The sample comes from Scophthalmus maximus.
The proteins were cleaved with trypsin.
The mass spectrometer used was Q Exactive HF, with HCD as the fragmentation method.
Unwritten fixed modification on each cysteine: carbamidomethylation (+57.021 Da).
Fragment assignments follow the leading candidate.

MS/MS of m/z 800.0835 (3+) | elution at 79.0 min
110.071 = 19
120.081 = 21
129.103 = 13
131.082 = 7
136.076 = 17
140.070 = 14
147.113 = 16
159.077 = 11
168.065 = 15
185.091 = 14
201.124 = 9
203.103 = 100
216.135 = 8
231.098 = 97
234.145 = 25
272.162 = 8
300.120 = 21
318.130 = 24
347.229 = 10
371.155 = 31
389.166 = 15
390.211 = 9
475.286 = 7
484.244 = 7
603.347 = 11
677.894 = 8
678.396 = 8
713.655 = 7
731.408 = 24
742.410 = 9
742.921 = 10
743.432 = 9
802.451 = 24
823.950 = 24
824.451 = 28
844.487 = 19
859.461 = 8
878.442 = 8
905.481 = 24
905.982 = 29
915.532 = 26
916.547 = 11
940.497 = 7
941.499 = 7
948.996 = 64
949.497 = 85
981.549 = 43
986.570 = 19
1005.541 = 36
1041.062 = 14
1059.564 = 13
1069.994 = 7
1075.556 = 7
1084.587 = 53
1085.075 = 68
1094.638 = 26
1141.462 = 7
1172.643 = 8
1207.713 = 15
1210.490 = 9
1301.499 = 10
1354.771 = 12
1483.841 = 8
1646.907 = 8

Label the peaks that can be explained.
y1: 147.113
y2: 234.145
y3: 347.229
y4: 475.286
y5: 603.347
y6: 731.408
y7: 844.487
y8: 981.549
y9: 1094.638
y10: 1207.713
y11: 1354.771
y11++: 677.894
y12: 1483.841
y12++: 742.410
y13: 1646.907
y13++: 823.950
y14++: 905.481
y15++: 948.996
y16++: 1005.541
y17++: 1041.062
y18++: 1084.587
b2: 231.098
b3: 318.130
b4: 389.166
y1-H2O: 129.103
y2-H2O: 216.135
y18-H2O++: 1075.556
b3-H2O: 300.120
b4-H2O: 371.155
b5-H2O: 484.244
a2: 203.103
int. SA-CO: 131.082
int. SA: 159.077
int. LS: 201.124
int. SAL: 272.162
imm(H): 110.071
imm(F): 120.081
imm(Y): 136.076
y11++ M+1: 678.396
y13++ M+1: 824.451
y14++ M+1: 905.982
y15++ M+1: 949.497

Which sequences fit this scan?
TESALSYYEFLLHLQQQISK
Match confidence: confident, 99%